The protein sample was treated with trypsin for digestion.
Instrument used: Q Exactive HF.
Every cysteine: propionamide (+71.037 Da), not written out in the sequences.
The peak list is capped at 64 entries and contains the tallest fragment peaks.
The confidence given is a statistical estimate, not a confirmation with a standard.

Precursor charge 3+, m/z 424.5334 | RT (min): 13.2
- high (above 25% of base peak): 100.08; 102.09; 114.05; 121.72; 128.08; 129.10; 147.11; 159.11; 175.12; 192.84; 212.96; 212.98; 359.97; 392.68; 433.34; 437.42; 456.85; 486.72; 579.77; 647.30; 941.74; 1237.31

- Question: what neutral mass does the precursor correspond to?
  1270.578 Da, where the mass equals 3 times (m/z − 1.00728).

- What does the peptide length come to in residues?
  A total of 11 residues.

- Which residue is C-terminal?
  Lysine (K).

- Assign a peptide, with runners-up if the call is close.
  #1 [Acetyl]-ASVSTHENQEK (confidence 99%)

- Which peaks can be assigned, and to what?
  b1 114.05, y1-H2O 129.10, y1 147.11, y6 2+ 392.68, y8 2+ 486.72, y10 2+ 579.77, y5 647.30

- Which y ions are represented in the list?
  y1, y5, y6, y8 and y10.